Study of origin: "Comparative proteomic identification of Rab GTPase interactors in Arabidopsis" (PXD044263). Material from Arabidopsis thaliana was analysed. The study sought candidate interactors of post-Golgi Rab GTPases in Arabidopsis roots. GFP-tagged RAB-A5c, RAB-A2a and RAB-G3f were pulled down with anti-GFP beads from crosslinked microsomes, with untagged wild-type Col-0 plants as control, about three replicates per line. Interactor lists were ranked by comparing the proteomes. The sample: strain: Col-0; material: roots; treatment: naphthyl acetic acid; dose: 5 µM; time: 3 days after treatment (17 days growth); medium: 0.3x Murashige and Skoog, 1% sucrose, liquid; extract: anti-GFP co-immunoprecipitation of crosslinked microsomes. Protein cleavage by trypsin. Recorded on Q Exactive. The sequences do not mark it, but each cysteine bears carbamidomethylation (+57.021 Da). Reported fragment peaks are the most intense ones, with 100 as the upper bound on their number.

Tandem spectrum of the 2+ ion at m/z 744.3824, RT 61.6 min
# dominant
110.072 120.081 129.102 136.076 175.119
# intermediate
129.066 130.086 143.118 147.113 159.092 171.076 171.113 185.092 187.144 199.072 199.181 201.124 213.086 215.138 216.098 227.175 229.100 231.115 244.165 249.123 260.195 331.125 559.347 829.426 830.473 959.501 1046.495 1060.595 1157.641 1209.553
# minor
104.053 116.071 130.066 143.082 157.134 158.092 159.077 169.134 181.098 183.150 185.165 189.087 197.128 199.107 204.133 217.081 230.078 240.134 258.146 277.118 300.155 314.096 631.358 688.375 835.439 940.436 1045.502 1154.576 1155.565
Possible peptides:
- TNDPTEGTLGELLK [90%]
Mods: none
Elemental formula: C63H106N16O25
Share of listed intensity explained: 26%
Neutral mass: 1486.750 Da
Annotation:
  129.102 y1-H2O
  130.086 y1-NH3
  147.113 y1
  199.072 b2-NH3
  216.098 b2
  260.195 y2
  314.096 b3-NH3
  331.125 b3
  559.347 y5
  1060.595 y10
  1157.641 y11